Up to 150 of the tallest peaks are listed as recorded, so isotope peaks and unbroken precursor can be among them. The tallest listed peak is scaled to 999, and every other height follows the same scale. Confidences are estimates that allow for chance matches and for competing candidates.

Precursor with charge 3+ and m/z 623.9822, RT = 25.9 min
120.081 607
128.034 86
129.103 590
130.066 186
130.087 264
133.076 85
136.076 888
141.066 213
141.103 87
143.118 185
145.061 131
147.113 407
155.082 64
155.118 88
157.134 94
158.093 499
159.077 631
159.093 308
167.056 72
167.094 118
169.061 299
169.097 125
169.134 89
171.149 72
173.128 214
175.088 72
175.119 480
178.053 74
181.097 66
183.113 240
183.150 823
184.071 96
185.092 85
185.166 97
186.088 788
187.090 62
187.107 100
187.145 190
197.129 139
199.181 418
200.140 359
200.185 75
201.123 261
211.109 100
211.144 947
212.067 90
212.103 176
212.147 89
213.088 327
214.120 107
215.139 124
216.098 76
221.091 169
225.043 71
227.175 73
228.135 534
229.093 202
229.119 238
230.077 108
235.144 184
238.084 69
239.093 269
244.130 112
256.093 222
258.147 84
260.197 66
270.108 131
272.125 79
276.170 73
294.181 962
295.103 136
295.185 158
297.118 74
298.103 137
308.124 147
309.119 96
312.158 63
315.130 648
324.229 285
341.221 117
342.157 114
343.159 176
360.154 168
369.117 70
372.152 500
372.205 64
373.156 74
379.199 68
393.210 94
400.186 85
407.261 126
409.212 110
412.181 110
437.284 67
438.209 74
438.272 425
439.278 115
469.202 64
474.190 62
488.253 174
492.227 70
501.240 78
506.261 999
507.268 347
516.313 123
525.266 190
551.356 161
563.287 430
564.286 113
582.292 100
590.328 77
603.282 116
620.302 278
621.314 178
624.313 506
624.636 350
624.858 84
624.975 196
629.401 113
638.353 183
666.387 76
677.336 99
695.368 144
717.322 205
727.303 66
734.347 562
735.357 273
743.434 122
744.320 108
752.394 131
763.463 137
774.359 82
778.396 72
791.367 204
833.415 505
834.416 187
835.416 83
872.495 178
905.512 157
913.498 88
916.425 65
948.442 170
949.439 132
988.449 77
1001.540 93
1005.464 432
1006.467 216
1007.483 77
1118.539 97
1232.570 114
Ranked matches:
- NAEPLINLD(+57.02)VNNPDFK - medium
Peak assignments: immonium F = 120.081; y1-H2O = 129.103; y1-NH3 = 130.087; y1 = 147.113; a2 = 158.093; b2-NH3 = 169.061; b2 = 186.088; b2 13C = 187.090; y2-H2O = 276.170; y2 = 294.181; y2 13C = 295.185; b3-H2O = 297.118; b3-NH3 = 298.103; b3 = 315.130; int PLI = 324.229; int LIN = 341.221; int PDF = 360.154; int NLD(+57.02) = 400.186; y3 = 409.212; b4 = 412.181; int PLIN = 438.272; int PLIN 13C = 439.278; y4-H2O = 488.253; y4 = 506.261; y4 13C = 507.268; b5 = 525.266; int PLINL = 551.356; y5-NH3 = 603.282; y5 = 620.302; b6 = 638.353; y6-NH3 = 717.322; y6 = 734.347; y6 13C = 735.357; b7 = 752.394; y7 = 833.415; y7 13C = 834.416; y7 13C2 = 835.416; y8 = 1005.464; y8 13C = 1006.467; y9 = 1118.539

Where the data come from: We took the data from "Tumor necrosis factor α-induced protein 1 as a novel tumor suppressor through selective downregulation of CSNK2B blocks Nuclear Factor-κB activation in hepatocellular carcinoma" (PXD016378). Material from Homo sapiens was analysed. Cleavage enzyme: trypsin. Acquisition: HCD on Q Exactive HF-X.